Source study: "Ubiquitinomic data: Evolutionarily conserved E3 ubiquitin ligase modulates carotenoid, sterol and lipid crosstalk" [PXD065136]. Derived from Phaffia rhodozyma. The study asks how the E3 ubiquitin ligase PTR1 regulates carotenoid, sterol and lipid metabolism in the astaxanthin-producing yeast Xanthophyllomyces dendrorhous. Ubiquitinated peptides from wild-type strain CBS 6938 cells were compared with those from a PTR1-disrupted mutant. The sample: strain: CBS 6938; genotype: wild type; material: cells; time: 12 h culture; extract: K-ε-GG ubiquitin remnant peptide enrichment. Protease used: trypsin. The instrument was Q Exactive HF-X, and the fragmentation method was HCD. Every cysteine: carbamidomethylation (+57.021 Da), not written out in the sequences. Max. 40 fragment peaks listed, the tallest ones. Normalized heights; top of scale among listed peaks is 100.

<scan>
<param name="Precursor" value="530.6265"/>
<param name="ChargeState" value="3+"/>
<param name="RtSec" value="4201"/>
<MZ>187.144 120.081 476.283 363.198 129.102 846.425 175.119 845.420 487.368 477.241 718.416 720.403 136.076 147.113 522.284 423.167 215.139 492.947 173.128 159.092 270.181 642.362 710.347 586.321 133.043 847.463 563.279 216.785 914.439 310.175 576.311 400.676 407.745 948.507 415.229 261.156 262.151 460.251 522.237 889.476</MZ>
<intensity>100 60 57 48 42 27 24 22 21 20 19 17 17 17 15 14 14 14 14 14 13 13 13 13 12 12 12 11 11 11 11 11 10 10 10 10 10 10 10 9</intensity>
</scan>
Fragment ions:
476.28  y4+
363.20  y3+
175.12  y1+
718.42  y5+
159.09  immonium W
642.36  b5+
586.32  int(LTEK(gg))
847.46  y6+
948.51  y7+
415.23  y6-H2O++
262.15  y2+
Sequence: KVDWLTEK(gg)LTSR, 0.99
PTMs: a diglycine remnant of ubiquitin on K8 | Molecular formula: C70H116N20O22 | Calculated mass: 1588.8573 Da | Precursor mass error: +0.2 ppm | Bonds covered: 7 of 11 | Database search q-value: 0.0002 | Organism: Phaffia rhodozyma | Observed mass: 1588.858 Da | Residues whose order the peaks leave open: K1-L5